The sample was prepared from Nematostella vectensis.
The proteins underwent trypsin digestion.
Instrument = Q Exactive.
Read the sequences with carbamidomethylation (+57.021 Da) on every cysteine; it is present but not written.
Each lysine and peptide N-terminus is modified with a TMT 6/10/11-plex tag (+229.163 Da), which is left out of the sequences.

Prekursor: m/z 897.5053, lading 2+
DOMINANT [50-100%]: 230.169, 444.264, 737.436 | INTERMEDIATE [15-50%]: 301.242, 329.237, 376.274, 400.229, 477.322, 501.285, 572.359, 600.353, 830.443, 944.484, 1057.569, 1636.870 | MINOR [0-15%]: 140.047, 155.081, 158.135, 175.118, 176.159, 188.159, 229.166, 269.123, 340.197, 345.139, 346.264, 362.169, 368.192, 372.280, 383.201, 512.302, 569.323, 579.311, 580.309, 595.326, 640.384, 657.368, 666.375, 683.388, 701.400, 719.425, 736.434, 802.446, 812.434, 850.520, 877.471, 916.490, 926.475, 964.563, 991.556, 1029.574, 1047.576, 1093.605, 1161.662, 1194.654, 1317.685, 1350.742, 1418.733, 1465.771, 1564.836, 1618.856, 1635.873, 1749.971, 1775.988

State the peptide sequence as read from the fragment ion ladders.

The 2+ precursor ion, m/z 897.5053, has neutral mass 1792.996 Da.

The y ions, taken from the C-terminus, build up from water plus a proton (19.018):
y1 376.274: +357.256 = K(+229.16)
y2 477.322: +101.048 = T
y3 640.384: +163.062 = Y
y4 737.436: +97.052 = P
y5 850.520: +113.084 = L/I
y6 964.563: +114.043 = N
y7 1093.605: +129.042 = E
y8 1194.654: +101.049 = T
y? 1350.742: +156.088 = possibly R, or G + V (order not shown)
y? 1465.771: +115.029 = D
Between the last y ion and the whole peptide (MH+): 328.23 = V with the terminal +229.16

b ladder (N-terminus first), start = proton (1.007):
b1 329.237: +328.230 = V with the terminal +229.16
b2 444.264: +115.027 = D
b3 501.285: +57.021 = G
b4 600.353: +99.068 = V
b5 701.400: +101.047 = T
b6 830.443: +129.043 = E
b7 944.484: +114.041 = N
b8 1057.569: +113.085 = L/I
b10 1317.685: +260.116 = possibly L/I + M(+15.99), or P + Y (order not shown)
b11 1418.733: +101.048 = T
Delta (MH+ - H2O - last b): 357.26 = K(+229.16)

The peptide VDGVTENLPYTK is the match, with a theoretical mass of 1792.998 Da. Telling L from I takes more than these masses.

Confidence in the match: 99%
Fragment ions:
230.17 → cleaved tag
301.24 → a1
329.24 → b1
345.14 → internal TEN
362.17 → internal PYT
376.27 → y1
444.26 → b2
477.32 → y2
501.29 → b3
572.36 → a4
600.35 → b4
640.38 → y3
683.39 → b5-18
701.40 → b5
719.43 → y4-18
737.44 → y4
802.45 → a6
812.43 → b6-18
830.44 → b6
850.52 → y5
916.49 → a7
926.48 → b7-18
944.48 → b7
964.56 → y6
1029.57 → a8
1057.57 → b8
1093.61 → y7
1194.65 → y8
1317.69 → b10
1350.74 → y10
1418.73 → b11
1465.77 → y11